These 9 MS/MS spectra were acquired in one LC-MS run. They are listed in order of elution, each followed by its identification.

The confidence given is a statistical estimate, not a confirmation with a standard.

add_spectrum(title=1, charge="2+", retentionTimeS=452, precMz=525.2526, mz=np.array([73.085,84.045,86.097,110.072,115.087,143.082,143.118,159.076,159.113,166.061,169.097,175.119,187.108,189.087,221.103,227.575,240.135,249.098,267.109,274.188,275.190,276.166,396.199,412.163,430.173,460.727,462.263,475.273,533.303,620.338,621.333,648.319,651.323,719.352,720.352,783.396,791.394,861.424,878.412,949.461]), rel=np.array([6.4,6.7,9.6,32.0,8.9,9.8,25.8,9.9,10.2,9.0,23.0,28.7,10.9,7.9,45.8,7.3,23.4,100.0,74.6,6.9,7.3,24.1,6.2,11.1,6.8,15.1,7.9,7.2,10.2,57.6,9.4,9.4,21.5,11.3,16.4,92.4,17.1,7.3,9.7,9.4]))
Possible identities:
1) EHYSASLSR | secure, 99%
Bond coverage: 6 of 8
Source protein: Arginine N-succinyltransferase (MXAN_6454, Q1CYE6)
Residues: 95-103
Stretches of unproven order: S6-S8
Explained peaks: [(84.045, "immonium E-H2O"), (86.097, "immonium L/I"), (110.072, "immonium H"), (159.076, "internal SA"), (175.119, "y1"), (249.098, "b2-H2O"), (267.109, "b2"), (412.163, "b3-H2O"), (430.173, "b3"), (460.727, "y8++"), (462.263, "y4"), (533.303, "y5"), (620.338, "y6"), (783.396, "y7")]

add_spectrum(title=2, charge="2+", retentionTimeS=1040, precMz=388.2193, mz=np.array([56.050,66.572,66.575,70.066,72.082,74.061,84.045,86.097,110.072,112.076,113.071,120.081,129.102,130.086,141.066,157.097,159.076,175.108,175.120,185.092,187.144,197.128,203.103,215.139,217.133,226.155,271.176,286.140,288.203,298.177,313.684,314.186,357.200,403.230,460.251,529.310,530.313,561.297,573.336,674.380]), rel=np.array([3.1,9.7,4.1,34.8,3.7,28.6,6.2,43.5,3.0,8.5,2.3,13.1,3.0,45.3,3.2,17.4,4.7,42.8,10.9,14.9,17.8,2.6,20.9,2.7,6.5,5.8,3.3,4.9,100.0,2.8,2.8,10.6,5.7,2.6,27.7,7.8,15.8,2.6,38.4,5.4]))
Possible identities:
1) TTLGDIR | secure, 99%
Bond coverage: 6 of 6
Source protein: OmpA domain protein (MXAN_2090, Q1DAK4)
Residues: 146-152
Stretches of unproven order: none
Explained peaks: [(74.061, "a1"), (86.097, "immonium L/I"), (175.108, "a2"), (175.120, "y1"), (185.092, "b2-H2O"), (187.144, "internal TL-CO"), (197.128, "internal TL-H2O"), (203.103, "b2"), (215.139, "internal TL"), (271.176, "y2-NH3"), (286.140, "internal LGD"), (288.203, "y2"), (298.177, "b3-H2O"), (403.230, "y3"), (460.251, "y4"), (573.336, "y5"), (674.380, "y6")]

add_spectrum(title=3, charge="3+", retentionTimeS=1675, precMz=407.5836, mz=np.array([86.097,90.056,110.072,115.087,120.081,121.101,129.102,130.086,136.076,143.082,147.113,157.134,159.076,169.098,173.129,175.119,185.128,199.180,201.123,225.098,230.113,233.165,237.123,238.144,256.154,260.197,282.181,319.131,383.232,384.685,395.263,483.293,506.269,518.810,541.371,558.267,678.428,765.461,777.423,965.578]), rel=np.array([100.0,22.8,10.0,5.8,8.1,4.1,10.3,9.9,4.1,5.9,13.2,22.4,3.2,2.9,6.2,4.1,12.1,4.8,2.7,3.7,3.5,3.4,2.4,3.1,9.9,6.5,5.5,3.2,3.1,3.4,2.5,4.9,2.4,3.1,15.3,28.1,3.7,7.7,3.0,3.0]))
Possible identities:
1) LAASLSHPAILK | secure, 99%
Bond coverage: 8 of 11
Source protein: non-specific serine/threonine protein kinase (MXAN_4841, Q1D2X1)
Residues: 103-114
Stretches of unproven order: L1-A2, S4-L5, A9-I10
Explained peaks: [(86.097, "immonium L/I"), (110.072, "immonium H"), (115.087, "internal AA-CO"), (129.102, "y1-H2O"), (130.086, "y1-NH3"), (143.082, "internal AA"), (147.113, "y1"), (157.134, "a2"), (159.076, "internal AS"), (169.098, "internal PA"), (173.129, "internal SL-CO"), (185.128, "b2"), (201.123, "internal SL"), (225.098, "internal SH"), (230.113, "internal AAS"), (260.197, "y2"), (282.181, "internal PAI"), (383.232, "y7++"), (395.263, "internal PAIL"), (483.293, "y9++"), (518.810, "y10++"), (541.371, "y5"), (678.428, "y6"), (765.461, "y7"), (777.423, "b8"), (965.578, "y9")]

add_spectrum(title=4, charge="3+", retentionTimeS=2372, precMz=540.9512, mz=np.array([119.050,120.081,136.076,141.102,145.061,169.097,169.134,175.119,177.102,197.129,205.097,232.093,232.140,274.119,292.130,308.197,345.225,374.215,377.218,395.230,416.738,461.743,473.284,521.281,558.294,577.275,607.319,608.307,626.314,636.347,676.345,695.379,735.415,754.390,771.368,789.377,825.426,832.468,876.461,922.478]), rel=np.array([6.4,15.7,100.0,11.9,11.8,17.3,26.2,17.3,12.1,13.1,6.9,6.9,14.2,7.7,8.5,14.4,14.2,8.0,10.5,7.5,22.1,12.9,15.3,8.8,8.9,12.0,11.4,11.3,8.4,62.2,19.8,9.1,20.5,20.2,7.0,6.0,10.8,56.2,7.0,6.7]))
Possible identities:
1) SGSPPLSYPVYQGIR | secure, 99%
Bond coverage: 9 of 14
Source protein: Patatin-like phospholipase family protein (MXAN_4295, Q1D4F3)
Residues: 175-189
Stretches of unproven order: S1-G2, P4-S7, G13-I14
Explained peaks: [(136.076, "immonium Y"), (145.061, "b2"), (169.134, "internal PV-CO"), (175.119, "y1"), (197.129, "internal PV"), (232.093, "b3"), (292.130, "internal YQ"), (308.197, "internal PPL"), (345.225, "y3"), (395.230, "internal SPPL"), (416.738, "y7++"), (473.284, "y4"), (558.294, "internal PPLSY"), (608.307, "b7-H2O"), (626.314, "b7"), (636.347, "y5"), (695.379, "y12++"), (735.415, "y6"), (771.368, "b8-H2O"), (789.377, "b8"), (832.468, "y7")]

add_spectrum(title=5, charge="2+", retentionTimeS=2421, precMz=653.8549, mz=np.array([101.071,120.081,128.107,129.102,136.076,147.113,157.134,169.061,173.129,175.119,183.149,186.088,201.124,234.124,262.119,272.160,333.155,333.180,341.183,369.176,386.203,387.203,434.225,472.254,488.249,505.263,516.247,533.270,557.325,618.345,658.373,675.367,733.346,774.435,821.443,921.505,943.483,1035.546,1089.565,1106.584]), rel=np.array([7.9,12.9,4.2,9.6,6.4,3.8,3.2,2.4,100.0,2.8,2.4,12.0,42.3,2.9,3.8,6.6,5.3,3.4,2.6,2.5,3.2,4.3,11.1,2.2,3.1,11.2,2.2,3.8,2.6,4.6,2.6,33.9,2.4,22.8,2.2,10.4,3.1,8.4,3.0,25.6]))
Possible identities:
1) TVANFVGLATGEK | secure, 99%
Bond coverage: 10 of 12
Source protein: Peptidyl-prolyl cis-trans isomerase (MXAN_1176, Q1DD37)
Residues: 96-108
Stretches of unproven order: T1-V2, G11-E12
Explained peaks: [(120.081, "immonium F"), (129.102, "y1-H2O"), (147.113, "y1"), (173.129, "a2"), (186.088, "internal AN"), (201.124, "b2"), (234.124, "internal NF-CO"), (262.119, "internal NF"), (272.160, "b3"), (333.155, "internal ANF"), (333.180, "y3"), (369.176, "b4-NH3"), (386.203, "b4"), (434.225, "y4"), (505.263, "y5"), (516.247, "b5-NH3"), (533.270, "b5"), (618.345, "y6"), (675.367, "y7"), (774.435, "y8"), (921.505, "y9"), (1035.546, "y10"), (1089.565, "y11-NH3"), (1106.584, "y11")]

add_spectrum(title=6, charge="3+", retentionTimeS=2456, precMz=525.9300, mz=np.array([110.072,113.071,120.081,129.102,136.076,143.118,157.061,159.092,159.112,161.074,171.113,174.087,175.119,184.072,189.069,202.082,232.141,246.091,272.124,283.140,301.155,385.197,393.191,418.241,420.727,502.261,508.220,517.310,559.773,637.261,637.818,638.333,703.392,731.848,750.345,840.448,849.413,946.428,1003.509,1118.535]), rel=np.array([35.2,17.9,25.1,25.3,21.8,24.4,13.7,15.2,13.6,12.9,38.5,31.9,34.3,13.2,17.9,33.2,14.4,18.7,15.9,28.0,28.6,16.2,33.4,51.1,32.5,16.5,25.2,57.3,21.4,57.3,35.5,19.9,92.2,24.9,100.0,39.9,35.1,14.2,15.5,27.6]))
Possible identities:
1) LGMGVDYHWVSVGR | secure, 99%
Bond coverage: 11 of 13
Source protein: PorV/PorQ family protein (MXAN_1424, Q1DCE2)
Residues: 92-105
Stretches of unproven order: G4-V5, S11-V12
Explained peaks: [(110.072, "immonium H"), (136.076, "immonium Y"), (143.118, "a2"), (159.092, "immonium W"), (161.074, "internal GM-CO"), (171.113, "b2"), (175.119, "y1"), (189.069, "internal GM"), (232.141, "y2"), (246.091, "internal GMG"), (272.124, "internal GVD"), (418.241, "y4"), (420.727, "y7++"), (502.261, "y8++"), (517.310, "y5"), (559.773, "y9++"), (637.818, "y11++"), (703.392, "y6"), (731.848, "y13++"), (840.448, "y7"), (1003.509, "y8"), (1118.535, "y9")]

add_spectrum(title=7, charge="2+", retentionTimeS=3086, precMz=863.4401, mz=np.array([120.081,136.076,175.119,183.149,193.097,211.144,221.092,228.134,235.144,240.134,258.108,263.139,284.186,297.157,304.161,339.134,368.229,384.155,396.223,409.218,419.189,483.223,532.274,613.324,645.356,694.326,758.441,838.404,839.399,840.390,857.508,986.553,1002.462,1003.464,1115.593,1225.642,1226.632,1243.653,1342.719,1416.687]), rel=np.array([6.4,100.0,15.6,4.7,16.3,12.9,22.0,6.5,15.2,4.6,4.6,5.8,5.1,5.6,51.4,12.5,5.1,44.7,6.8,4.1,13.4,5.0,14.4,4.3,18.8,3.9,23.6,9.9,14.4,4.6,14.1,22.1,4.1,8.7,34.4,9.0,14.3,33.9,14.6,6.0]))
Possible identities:
1) GYYVQEEVLLLDER | secure, 99%
Bond coverage: 12 of 13
Source protein: TonB-dependent receptor (MXAN_4746, Q1D365)
Residues: 563-576
Stretches of unproven order: G1-Y2
Explained peaks: [(136.076, "immonium Y"), (175.119, "y1"), (193.097, "a2"), (221.092, "b2"), (228.134, "internal VQ"), (235.144, "internal YV-CO"), (258.108, "internal QE"), (263.139, "internal YV"), (304.161, "y2"), (384.155, "b3"), (419.189, "y3"), (483.223, "b4"), (532.274, "y4"), (613.324, "y10-H2O++"), (645.356, "y5"), (758.441, "y6"), (857.508, "y7"), (986.553, "y8"), (1115.593, "y9"), (1225.642, "y10-H2O"), (1226.632, "y10-NH3"), (1243.653, "y10"), (1342.719, "y11")]

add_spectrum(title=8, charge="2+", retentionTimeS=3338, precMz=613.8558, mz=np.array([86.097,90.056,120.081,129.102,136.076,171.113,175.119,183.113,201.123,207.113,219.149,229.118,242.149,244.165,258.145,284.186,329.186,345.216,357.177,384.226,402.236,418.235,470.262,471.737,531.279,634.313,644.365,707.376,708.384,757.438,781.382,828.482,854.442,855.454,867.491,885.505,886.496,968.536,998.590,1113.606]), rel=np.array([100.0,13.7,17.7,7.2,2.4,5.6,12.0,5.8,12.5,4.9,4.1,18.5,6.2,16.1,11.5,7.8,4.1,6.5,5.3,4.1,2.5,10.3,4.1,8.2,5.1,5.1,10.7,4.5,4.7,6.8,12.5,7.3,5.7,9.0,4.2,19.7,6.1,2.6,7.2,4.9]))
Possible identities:
1) LDLGALLEGTPK | secure, 99%
Bond coverage: 10 of 11
Source protein: Alpha-2-macroglobulin (MXAN_2974, Q1D840)
Residues: 223-234
Stretches of unproven order: P11-K12
Explained peaks: [(86.097, "immonium L/I"), (129.102, "y1-H2O"), (171.113, "internal LG"), (201.123, "a2"), (229.118, "b2"), (242.149, "internal LGA"), (244.165, "y2"), (345.216, "y3"), (357.177, "internal DLGA"), (384.226, "y4-H2O"), (402.236, "y4"), (470.262, "b5"), (531.279, "y5"), (644.365, "y6"), (757.438, "y7"), (828.482, "y8"), (867.491, "y9-H2O"), (885.505, "y9"), (998.590, "y10"), (1113.606, "y11")]

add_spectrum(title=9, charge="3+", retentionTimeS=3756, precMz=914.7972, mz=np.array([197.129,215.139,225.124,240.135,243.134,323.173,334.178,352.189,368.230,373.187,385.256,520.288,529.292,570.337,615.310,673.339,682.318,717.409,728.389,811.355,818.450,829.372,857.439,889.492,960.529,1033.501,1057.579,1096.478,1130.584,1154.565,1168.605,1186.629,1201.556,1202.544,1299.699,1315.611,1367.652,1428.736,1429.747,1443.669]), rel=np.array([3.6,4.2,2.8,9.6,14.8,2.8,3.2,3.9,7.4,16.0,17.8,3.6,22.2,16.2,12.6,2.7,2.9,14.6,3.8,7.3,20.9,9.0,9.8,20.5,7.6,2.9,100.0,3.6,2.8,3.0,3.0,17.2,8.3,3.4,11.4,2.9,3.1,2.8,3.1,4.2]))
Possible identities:
1) GQLDGTGAEPFQLELEPAATFGQPLR | probable, 90%
Bond coverage: 12 of 25
Source protein: Prepilin-type N-terminal cleavage/methylation domain protein (MXAN_1367, Q1DCJ9)
Residues: 122-147
Stretches of unproven order: G1-E9, P10-Q12, G22-Q23, P24-R26
Explained peaks: [(215.139, "internal LE-CO"), (225.124, "internal LE-H2O"), (240.135, "internal PAA"), (243.134, "internal LE"), (368.230, "y3-NH3"), (373.187, "internal PFQ"), (385.256, "y3"), (520.288, "y10-H2O++"), (529.292, "y10++"), (570.337, "y5"), (615.310, "internal PFQLE"), (682.318, "b8-H2O"), (717.409, "y6"), (811.355, "b9-H2O"), (818.450, "y7"), (829.372, "b9"), (889.492, "y8"), (960.529, "y9"), (1057.579, "y10"), (1168.605, "y11-H2O"), (1186.629, "y11"), (1201.556, "b12"), (1299.699, "y12"), (1428.736, "y13"), (1429.747, "y13 13C"), (1443.669, "b14")]

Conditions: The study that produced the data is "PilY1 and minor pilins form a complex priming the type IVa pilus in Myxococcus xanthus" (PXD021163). In terms of species, the sample is from Myxococcus xanthus DK 1622. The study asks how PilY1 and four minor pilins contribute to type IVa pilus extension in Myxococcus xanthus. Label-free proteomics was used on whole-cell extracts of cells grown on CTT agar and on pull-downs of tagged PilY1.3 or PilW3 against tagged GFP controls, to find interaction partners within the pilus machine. Digest: trypsin. The instrument was Q Exactive.